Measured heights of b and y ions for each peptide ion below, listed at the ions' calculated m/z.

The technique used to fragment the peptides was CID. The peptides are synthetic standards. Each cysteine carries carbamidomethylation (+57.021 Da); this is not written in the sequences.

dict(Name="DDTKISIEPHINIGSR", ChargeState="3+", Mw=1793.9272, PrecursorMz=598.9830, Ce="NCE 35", peaks={447.2512: (100, "y8++"), 668.3726: (41, "y12++"), 659.3835: (25, "y6+"), 398.7249: (22, "y7++"), 611.8306: (19, "y11++"), 546.2994: (18, "y5+"), 902.4465: (16, "b8+"), 568.7828: (15, "b10++"), 573.2878: (9, "b5+"), 893.4952: (9, "y8+"), 660.3199: (8, "b6+"), 732.4201: (6, "y13++"), 782.9439: (3, "y14++"), 625.3248: (3, "b11++"), 796.4424: (3, "y7+"), 432.2565: (3, "y4+"), 319.1725: (3, "y3+"), 460.2038: (2, "b4+"), 511.7725: (2, "y9++"), 773.4039: (2, "b7+"), 500.2533: (2, "b9++"), 682.3463: (2, "b12++"), 738.8883: (1, "b13++"), 332.1089: (1, "b3+"), 1022.5378: (1, "y9+"), 840.4574: (1, "y15++"), 330.1954: (1, "y6++"), 767.3990: (1, "b14++"), 231.0612: (1, "b2+"), 999.4993: (1, "b9+"), 810.9150: (1, "b15++"), 175.1190: (1, "y1+"), 287.1476: (1, "b5++"), 387.2056: (1, "b7++"), 262.1510: (1, "y2+"), 1136.5582: (1, "b10+"), 1135.6218: (1, "y10+"), 1222.6538: (1, "y11+")})

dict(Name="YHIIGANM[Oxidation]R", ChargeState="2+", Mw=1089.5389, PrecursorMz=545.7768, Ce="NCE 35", peaks={790.4240: (100, "y7+"), 301.1295: (85, "b2+"), 677.3399: (81, "y6+"), 414.2136: (75, "b3+"), 564.2559: (50, "y5+"), 527.2977: (24, "b4+"), 464.2451: (22, "y8++"), 507.2344: (7, "y4+"), 584.3191: (5, "b5+"), 436.1973: (4, "y3+"), 655.3562: (4, "b6+"), 769.3992: (1, "b7+"), 322.1544: (1, "y2+"), 916.4346: (1, "b8+"), 175.1190: (1, "y1+"), 395.7156: (1, "y7++"), 927.4829: (1, "y8+"), 458.7209: (1, "b8++"), 385.2032: (1, "b7++")})

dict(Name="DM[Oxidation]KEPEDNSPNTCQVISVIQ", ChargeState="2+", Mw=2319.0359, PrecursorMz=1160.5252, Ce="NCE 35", peaks={1062.4044: (100, "b9+"), 981.4144: (67, "b17++"), 1258.6460: (59, "y11+"), 1029.4940: (57, "y18++"), 520.2072: (55, "b4+"), 1030.9486: (49, "b18++"), 861.3295: (43, "b7+"), 975.3724: (40, "b8+"), 1047.5503: (38, "y9+"), 746.3026: (34, "b6+"), 1874.7896: (28, "b16+"), 1761.7054: (28, "b15+"), 1103.0117: (21, "y19++"), 1273.5001: (20, "b11+"), 1345.6780: (20, "y12+"), 1800.8433: (16, "y16+"), 786.4720: (14, "y7+"), 1459.7209: (14, "y13+"), 1374.5479: (13, "b12+"), 559.3450: (13, "y5+"), 946.5026: (11, "y8+"), 391.1646: (10, "b3+"), 446.2609: (9, "y4+"), 1574.7479: (9, "y14+"), 1534.5785: (8, "b13+"), 1662.6371: (5, "b14+"), 767.7928: (5, "b13++"), 831.8221: (5, "b14++"), 1703.7905: (4, "y15+"), 658.4134: (4, "y6+"), 359.2289: (3, "y3+"), 637.2537: (3, "b11++"), 617.2599: (3, "b5+"), 1961.8215: (3, "b17+"), 1929.8859: (1, "y17+")})

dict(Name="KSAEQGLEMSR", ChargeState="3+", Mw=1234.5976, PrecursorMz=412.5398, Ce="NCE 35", peaks={522.2341: (100, "y4+"), 357.6927: (71, "b7++"), 393.1915: (63, "y3+"), 601.2940: (37, "b6+"), 422.2140: (20, "b8++"), 262.1510: (19, "y2+"), 531.2502: (18, "b10++"), 544.2725: (16, "b5+"), 714.3781: (14, "b7+"), 487.7342: (13, "b9++"), 301.1506: (13, "b6++"), 346.6734: (12, "y6++"), 175.1190: (12, "y1+"), 261.6207: (11, "y4++"), 318.1627: (10, "y5++"), 272.6399: (8, "b5++"), 554.2586: (6, "y10++"), 197.0994: (6, "y3++"), 692.3396: (5, "y6+"), 843.4207: (5, "b8+"), 510.7426: (5, "y9++"), 635.3181: (4, "y5+"), 475.2240: (4, "y8++"), 416.2140: (3, "b4+"), 287.1714: (2, "b3+"), 216.1343: (1, "b2+"), 144.0893: (1, "b3++")})

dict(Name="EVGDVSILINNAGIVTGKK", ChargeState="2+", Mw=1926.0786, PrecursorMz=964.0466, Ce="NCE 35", peaks={1227.7419: (100, "y12+"), 1001.5738: (96, "y10+"), 1114.6578: (85, "y11+"), 763.9669: (64, "y15++"), 1427.8580: (43, "y14+"), 849.9911: (38, "y17++"), 773.4880: (30, "y8+"), 702.4509: (28, "y7+"), 887.5309: (27, "y9+"), 532.3453: (25, "y5+"), 899.5253: (24, "y18++"), 714.4327: (21, "y14++"), 433.2769: (21, "y4+"), 1340.8260: (18, "y13+"), 813.4352: (16, "b8+"), 926.5193: (11, "b9+"), 670.9166: (11, "y13++"), 500.2351: (10, "b5+"), 821.4803: (8, "y16++"), 587.2672: (8, "b6+"), 700.3512: (8, "b7+"), 1395.7478: (6, "b14+"), 645.4294: (6, "y6+"), 332.2292: (4, "y3+"), 401.1667: (4, "b4+"), 1494.8163: (4, "b15+"), 557.8326: (4, "y11++"), 1225.6423: (3, "b12+"), 1040.5623: (3, "b10+"), 1652.8854: (3, "b17+"), 1282.6637: (3, "b13+"), 501.2906: (2, "y10++"), 1526.9265: (2, "y15+"), 1595.8639: (1, "b16+"), 444.2691: (1, "y9++"), 1780.9803: (1, "b18+"), 1641.9534: (1, "y16+"), 1154.6052: (1, "b11+"), 286.1397: (1, "b3+"), 1698.9749: (1, "y17+")})